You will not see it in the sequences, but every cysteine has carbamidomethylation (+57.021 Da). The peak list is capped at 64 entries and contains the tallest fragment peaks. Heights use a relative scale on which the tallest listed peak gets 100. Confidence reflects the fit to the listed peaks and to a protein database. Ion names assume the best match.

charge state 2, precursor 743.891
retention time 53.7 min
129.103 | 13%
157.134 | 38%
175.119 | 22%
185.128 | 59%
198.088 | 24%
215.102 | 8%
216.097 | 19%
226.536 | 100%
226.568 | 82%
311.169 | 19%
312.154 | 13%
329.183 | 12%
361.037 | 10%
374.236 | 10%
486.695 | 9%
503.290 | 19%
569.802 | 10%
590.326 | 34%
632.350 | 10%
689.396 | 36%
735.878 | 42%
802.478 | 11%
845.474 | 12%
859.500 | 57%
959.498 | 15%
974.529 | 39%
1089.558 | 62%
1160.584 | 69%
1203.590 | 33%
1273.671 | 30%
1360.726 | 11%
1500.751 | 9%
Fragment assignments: 374.24 is y4+; 503.29 is y5+ +E; 845.47 is y8+ +TLQ; 959.50 is y9+ +N; 1203.59 is y11+ +DE; 185.13 is b2+ +AL; 129.10 is y1-H2O+; 157.13 is a2+
ID: ALVDENTLQEAGVK - high
Modifications: none
Elemental formula: C63H107N17O24
Calculated monoisotopic mass: 1485.7675 Da
Cleavages seen: 6 of 13
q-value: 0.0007
Protein match: very-long-chain enoyl-CoA reductase (FOMPIDRAFT_1021388, S8G5Y4)
Observed mass: 1485.767 Da
Likely interfering peptide: QSIADDGLVSQSLR [z=2] - 175.12 is y1+; 216.10 is b2+; 329.18 is b3+; 590.33 is y5+; 689.40 is y6+; 802.48 is y7+; 859.50 is y8+; 974.53 is y9+; 1089.56 is y10+; 1160.58 is y11+; 1273.67 is y12+

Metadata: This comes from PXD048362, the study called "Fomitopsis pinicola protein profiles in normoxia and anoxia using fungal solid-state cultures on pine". The material is from Fomitopsis pinicola. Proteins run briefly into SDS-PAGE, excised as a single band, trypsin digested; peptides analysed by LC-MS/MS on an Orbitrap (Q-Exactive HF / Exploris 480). Protein digestion was performed with trypsin. The instrument was Orbitrap Exploris 480.